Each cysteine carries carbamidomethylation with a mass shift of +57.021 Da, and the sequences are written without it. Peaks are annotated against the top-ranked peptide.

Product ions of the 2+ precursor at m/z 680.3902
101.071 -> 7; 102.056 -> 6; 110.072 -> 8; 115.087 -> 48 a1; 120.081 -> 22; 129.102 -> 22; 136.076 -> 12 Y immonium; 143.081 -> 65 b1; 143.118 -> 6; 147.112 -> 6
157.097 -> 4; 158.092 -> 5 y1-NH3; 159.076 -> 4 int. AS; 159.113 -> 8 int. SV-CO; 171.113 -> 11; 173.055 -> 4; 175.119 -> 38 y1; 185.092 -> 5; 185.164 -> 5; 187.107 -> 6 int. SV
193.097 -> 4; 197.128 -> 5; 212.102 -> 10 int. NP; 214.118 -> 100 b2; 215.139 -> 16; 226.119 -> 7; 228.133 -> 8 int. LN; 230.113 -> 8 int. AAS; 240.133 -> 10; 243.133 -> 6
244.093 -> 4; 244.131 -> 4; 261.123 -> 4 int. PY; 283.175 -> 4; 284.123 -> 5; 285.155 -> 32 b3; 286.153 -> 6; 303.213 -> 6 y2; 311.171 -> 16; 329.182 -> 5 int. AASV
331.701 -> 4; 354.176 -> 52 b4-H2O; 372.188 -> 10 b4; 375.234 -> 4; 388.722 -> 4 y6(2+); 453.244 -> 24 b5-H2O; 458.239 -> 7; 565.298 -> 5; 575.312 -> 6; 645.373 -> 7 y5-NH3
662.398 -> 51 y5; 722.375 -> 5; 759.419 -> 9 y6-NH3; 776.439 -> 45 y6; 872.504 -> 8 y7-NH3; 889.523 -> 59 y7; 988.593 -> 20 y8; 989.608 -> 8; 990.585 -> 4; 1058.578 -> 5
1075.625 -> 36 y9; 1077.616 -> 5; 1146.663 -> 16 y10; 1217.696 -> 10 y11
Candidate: [+43.0058]-VAASVLNPYVKR [very high, 99%]
Modified residues: carbamylation on the N-terminus
Calculated mass: 1358.7670 Da
Bonds covered: 9 of 11
Protein's organism: Homo sapiens
Measured neutral mass: 1358.766 Da
Stretches of unproven order: P8-V10

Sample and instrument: The sample is from Homo sapiens. The sample: material: lung tissue; clinical group: lung squamous cell carcinoma tumor; method: label-free LC-MS/MS, Q Exactive, basic reversed-phase fractionation; fraction: bRPLC fraction 09. Protease used: trypsin. These are HCD spectra.